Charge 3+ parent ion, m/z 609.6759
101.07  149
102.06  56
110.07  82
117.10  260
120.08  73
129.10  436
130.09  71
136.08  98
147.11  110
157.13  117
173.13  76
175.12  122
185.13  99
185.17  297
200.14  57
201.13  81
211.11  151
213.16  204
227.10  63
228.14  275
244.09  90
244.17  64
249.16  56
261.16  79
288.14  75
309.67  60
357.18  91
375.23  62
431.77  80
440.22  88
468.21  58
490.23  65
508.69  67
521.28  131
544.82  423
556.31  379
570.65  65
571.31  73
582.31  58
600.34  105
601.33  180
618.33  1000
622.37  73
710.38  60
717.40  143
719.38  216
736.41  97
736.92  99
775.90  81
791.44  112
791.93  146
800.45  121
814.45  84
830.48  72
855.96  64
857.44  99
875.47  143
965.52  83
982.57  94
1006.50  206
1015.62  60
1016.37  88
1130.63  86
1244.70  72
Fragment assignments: 101.07 = immonium Q | 129.10 = y(1)-H2O | 130.09 = y(1)-NH3 | 136.08 = immonium Y | 147.11 = y(1) | 200.14 = a(2) | 211.11 = b(2)-NH3 | 228.14 = b(2) | 261.16 = y(2) | 309.67 = y(5)++ | 357.18 = QDI internal | 521.28 = y(4) | 618.33 = y(5) | 717.40 = y(6) | 736.41 = y(13)++ | 736.92 = y(13)++ isotope | 791.44 = y(14)-H2O++ | 791.93 = y(14)-NH3++ | 800.45 = y(14)++ | 830.48 = y(7) | 855.96 = y(15)-NH3++ | 1130.63 = y(10)
Possible sequences:
1. VQQDIIDGKIVPPYNK	0.99
Backbone bonds with an ion: 9 of 15; From protein: Basic membrane protein (DEACI_0588, A0A8S0XX55); Species: Acididesulfobacillus acetoxydans; Observed mass: 1826.006 Da
Probably mixed in: VIMGVYPPSAGK, charge 2, m/z 609.83; its peaks: 213.16 = b(2) | 556.31 = y(6) | 719.38 = y(7) | 875.47 = y(9) | 1006.50 = y(10)

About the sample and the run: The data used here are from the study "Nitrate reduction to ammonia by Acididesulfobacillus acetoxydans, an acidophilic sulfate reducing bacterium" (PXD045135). Source organism: Acididesulfobacillus acetoxydans. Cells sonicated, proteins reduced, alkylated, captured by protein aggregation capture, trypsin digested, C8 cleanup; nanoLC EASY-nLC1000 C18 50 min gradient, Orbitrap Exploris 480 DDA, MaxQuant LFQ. Enzyme used for proteolysis: trypsin. These are HCD spectra acquired on Orbitrap Exploris 480.